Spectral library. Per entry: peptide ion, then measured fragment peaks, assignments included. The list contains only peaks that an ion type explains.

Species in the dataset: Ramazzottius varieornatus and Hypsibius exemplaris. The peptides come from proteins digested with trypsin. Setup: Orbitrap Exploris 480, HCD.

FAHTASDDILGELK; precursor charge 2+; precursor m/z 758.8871
209.103 13 int. AH
239.115 39 int. HT
260.197 38 y2
300.156 10 int. LGE
338.161 18 b3-H2O
356.171 75 b3
439.207 12 b4-H2O
446.260 28 y4
457.221 18 b4
510.243 11 b5-H2O
528.264 12 b5
559.345 22 y5
640.828 91 y12-H2O++
649.834 58 y12++
676.343 14 y13-H2O++
730.308 13 b7
749.881 49 p-H2O++
787.457 24 y7
827.336 10 b8-H2O
845.346 23 b8
940.399 16 b9-H2O
958.427 24 b9
989.511 50 y9
1060.554 95 y10
1143.602 13 y11-H2O
1161.604 100 y11
1257.571 12 b12
Estimated probability: 99%

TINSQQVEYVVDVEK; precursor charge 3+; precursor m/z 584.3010
187.144 100 a2
215.139 20 b2
229.119 8 int. VE
276.156 12 y2
314.170 13 int. VVD
375.223 13 y3
490.252 25 y4
544.270 14 b5
589.318 42 y5
672.331 16 b6
688.391 25 y6
851.449 52 y7
900.435 9 b8
980.496 40 y8
Estimated probability: 99%